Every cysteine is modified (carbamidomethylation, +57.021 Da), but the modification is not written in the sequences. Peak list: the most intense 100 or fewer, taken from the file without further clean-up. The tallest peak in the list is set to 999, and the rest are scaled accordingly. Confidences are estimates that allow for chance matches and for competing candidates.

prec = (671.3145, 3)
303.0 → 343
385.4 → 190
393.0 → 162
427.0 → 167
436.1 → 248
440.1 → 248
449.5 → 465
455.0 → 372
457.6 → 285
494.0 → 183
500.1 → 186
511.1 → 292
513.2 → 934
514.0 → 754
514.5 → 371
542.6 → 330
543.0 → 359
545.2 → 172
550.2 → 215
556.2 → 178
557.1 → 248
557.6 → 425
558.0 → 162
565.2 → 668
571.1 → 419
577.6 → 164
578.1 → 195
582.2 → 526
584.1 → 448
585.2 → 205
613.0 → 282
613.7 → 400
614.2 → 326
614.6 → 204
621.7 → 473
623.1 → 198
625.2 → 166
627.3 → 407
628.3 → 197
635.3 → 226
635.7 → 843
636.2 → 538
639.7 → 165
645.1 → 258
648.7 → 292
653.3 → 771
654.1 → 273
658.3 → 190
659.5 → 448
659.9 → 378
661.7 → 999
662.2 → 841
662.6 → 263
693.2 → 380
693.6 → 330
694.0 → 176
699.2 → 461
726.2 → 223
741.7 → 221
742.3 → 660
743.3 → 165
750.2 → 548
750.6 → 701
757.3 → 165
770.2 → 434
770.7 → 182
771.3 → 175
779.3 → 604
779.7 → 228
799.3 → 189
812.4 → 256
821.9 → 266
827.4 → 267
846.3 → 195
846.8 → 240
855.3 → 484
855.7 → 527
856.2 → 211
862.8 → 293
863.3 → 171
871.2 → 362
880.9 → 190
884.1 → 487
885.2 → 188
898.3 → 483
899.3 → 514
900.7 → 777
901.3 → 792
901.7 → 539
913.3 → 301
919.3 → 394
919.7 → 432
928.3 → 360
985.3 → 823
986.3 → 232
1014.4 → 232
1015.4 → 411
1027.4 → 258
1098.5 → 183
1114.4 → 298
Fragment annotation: 513.2 y5 | 635.7 b12^2+ | 985.3 y10 | 750.6 b14^2+ | 742.3 y7 | 779.3 y15^2+ | 855.7 b16^2+ | 884.1 b17^2+ | 898.3 b8 | 621.7 y12^2+ | 770.2 b7 | 919.7 b18^2+ | 557.6 y11^2+ | 571.1 b11^2+ | 627.3 y6 | 693.2 b13^2+ | 455.0 b4 | 514.5 b9^2+ | 871.2 y8 | 928.3 y9 | 543.0 b10^2+ | 303.0 y3 | 1114.4 y11 | 1027.4 b9 | 986.3 y10 13C | 623.1 b6 | 628.3 y6 13C | 743.3 y7 13C
Call: GHM(ox)IPAFQEGGEDNPLGAR (secure)
PTMs: oxidation on M3 | Formula: C85H130N26O29S | Calculated mass: 2010.9218 Da | Error: -0.1 ppm | Matched intensity: 35% | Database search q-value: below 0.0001 | Measured neutral mass: 2010.922 Da | Order not fixed by the main ion series: G1-I4, P5-A6, P15-L16

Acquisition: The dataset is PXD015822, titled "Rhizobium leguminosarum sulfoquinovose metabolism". Taxon: Rhizobium cf. leguminosarum. Recorded for this sample: material: whole cell lysate; treatment: sulfoquinovose. The sample was digested using trypsin. Spectra from LTQ Orbitrap Elite, fragmentation method CID. Fragment m/z values are accurate only to about 0.5.